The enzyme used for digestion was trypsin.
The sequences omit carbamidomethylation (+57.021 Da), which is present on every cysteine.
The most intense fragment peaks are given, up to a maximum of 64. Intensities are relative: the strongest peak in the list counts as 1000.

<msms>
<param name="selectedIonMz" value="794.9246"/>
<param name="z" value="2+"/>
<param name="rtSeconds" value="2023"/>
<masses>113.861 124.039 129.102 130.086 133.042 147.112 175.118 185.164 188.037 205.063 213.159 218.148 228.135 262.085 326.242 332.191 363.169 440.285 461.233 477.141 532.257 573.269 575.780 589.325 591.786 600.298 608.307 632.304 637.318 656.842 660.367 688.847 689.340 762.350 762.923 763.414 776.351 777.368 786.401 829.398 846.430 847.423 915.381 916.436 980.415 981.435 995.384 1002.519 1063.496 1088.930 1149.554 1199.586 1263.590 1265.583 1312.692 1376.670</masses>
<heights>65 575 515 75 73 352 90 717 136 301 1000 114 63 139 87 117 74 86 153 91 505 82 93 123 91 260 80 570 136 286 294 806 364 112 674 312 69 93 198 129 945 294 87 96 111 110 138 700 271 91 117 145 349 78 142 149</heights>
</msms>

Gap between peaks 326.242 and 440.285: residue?
A residue mass of 114.043, that of asparagine (N), matches the observed gap of 114.043.

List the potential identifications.
IVINM[+15.9949]GVGEAKENAK (confidence 99%)

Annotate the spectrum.
y1-H2O 129.10, y1-NH3 130.09, y1 147.11, a2 185.16, int. M[+15.9949]G 205.06, b2 213.16, y2 218.15, int. IN 228.14, int. NM[+15.9949] 262.09, b3 326.24, y3 332.19, b4 440.29, y4 461.23, y5 589.33, y12-CH4SO++ 600.30, y12++ 632.30, y13-CH4SO++ 656.84, y6 660.37, y13++ 688.85, p-CH4SO++ 762.92, p-NH3++ 786.40, y8-NH3 829.40, y8 846.43, y10 1002.52, y11 1149.55, y12 1263.59, y13 1376.67

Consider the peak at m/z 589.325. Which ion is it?
The m/z 589.325 peak is y5, meaning the last 5 residues (KENAK), charge 1+.

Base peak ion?
The peak at m/z 213.159 comes from b2, that is, the first 2 residues (IV), charge 1+.

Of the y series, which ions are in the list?
y1, y2, y3, y4, y5, y6, y8, y10, y11, y12 and y13.